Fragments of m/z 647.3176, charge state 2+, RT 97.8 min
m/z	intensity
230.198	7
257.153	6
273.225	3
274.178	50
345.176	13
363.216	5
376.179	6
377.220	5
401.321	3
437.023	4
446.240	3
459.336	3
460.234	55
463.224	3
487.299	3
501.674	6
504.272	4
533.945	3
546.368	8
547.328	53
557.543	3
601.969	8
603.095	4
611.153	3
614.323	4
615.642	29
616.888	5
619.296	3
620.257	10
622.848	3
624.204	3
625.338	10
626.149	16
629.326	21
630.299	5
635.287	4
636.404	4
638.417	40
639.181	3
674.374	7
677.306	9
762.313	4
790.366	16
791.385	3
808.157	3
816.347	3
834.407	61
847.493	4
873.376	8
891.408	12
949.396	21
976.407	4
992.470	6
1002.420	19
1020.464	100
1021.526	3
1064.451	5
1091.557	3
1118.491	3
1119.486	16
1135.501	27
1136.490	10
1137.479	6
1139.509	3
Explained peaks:
mz,ion
274.178,y2+
504.272,y4+
674.374,y6+
834.407,y7+
460.234,b2+
620.257,b3+
790.366,b5+
891.408,b6+
1020.464,b7+
1119.486,b8+
257.153,y2-NH3+
873.376,b6-H2O+
1002.420,b7-H2O+
Assignment: [+229.1629]-DDC[+57.0215]GLTEVR
ID confidence: 99%
Next best: none found
Modified residues: a TMT 6/10/11-plex tag on the N-terminus and carbamidomethylation on C3 | Chemical formula: C49[13C]4H89N14[15N]O20S | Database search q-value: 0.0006 | Protein match: Ribonuclease inhibitor (Rnh1, P29315) | Position in protein: 31-39 | Termini: one end was not made by the enzyme

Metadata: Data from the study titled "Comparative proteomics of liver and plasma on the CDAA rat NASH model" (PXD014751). The analysed material came from Rattus norvegicus. Sample conditions: strain: Han Wistar (RjHan:WI); time: 12 weeks on diet; diet: CDAA and CSAA animals mixed in one TMT plex. The proteins were cleaved with trypsin. Which instrument and fragmentation? Orbitrap Fusion Lumos and CID.